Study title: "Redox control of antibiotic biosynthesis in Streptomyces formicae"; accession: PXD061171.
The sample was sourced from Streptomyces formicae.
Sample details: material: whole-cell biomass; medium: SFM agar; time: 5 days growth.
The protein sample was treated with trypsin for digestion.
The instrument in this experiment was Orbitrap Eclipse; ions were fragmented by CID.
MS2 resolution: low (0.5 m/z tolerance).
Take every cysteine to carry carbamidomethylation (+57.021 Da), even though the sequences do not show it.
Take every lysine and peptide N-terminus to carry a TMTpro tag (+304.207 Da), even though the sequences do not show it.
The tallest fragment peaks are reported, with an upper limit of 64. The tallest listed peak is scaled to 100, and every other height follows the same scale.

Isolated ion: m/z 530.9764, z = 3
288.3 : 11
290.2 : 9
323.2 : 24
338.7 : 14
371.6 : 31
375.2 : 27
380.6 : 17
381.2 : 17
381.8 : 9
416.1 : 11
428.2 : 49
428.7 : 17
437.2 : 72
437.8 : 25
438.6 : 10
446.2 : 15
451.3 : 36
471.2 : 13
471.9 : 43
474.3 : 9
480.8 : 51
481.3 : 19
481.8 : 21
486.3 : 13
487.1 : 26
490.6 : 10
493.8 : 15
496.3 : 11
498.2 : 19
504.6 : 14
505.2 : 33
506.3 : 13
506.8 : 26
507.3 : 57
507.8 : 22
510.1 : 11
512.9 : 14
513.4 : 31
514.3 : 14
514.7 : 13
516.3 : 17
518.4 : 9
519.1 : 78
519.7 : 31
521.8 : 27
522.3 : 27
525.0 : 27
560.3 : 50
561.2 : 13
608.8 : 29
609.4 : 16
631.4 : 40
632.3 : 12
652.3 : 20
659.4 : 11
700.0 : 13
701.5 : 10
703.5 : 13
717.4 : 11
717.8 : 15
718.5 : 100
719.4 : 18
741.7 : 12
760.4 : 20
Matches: {"SLPTGISANASLR": "99%"}
PTMs: only the fixed ones
Molecular formula: C62[13C]7H120N18[15N]2O22
Calculated monoisotopic mass: 1589.9062 Da
Explained intensity: 42%
Backbone bonds with an ion: 9 of 12
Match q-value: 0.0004
Organism: Streptomyces formicae
Measured neutral mass: 1589.907 Da
Peaks accounted for:
  288.3 y_2
  375.2 y_3
  437.2 b_6++
  446.2 y_4
  471.9 b_7-H2O++
  480.8 b_7++
  505.2 b_2
  506.3 b_2 iso1
  507.3 b_8-H2O++
  516.3 b_8++
  560.3 y_5
  561.2 y_5 iso1
  608.8 b_10++
  631.4 y_6
  632.3 y_6 iso1
  703.5 b_4
  718.5 y_7
  719.4 y_7 iso1
  760.4 b_5